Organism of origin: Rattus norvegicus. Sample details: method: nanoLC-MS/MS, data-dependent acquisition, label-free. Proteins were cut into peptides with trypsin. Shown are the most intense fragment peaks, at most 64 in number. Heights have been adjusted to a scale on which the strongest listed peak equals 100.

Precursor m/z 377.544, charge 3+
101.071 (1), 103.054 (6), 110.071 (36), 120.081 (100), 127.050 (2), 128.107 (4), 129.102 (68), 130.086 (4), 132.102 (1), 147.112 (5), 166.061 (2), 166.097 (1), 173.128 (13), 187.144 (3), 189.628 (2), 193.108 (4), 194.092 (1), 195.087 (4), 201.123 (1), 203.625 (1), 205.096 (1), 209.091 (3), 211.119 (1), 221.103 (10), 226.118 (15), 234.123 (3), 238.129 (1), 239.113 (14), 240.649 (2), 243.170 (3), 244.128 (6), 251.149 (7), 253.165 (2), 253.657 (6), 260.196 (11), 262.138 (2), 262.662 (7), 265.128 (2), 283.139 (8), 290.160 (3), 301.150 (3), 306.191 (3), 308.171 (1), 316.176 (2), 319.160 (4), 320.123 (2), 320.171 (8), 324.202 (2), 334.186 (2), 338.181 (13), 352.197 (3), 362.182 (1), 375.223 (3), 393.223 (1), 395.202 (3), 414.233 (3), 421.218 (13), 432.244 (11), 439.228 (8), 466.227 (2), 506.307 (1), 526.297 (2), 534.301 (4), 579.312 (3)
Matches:
1. SIHTLFGDKL | 50%
2. SLHTLFGDKL | 50%
Leucine and isoleucine cannot be told apart here.
Observed mass: 1129.610 Da
Matched peaks under the best match: 120.081 [immonium F]; 110.071 [immonium H]; 239.113 [int HT]; 338.181 [b3]; 173.128 [a2]; 421.218 [b4-H2O]; 432.244 [y4]; 260.196 [y2]; 221.103 [int HT-H2O]; 439.228 [b4]; 320.171 [b3-H2O]; 251.149 [int IH]; 244.128 [int DK]; 534.301 [b5-H2O]; 290.160 [y5(2+)]; 414.233 [y4-H2O]; 579.312 [y5]; 243.170 [y2-NH3]; 301.150 [int GDK]; 375.223 [y3]; 352.197 [int IHT]; 334.186 [int IHT-H2O]; 320.123 [int FGD]; 211.119 [int HT-CO]; 132.102 [y1]; 205.096 [int FG]; 201.123 [b2]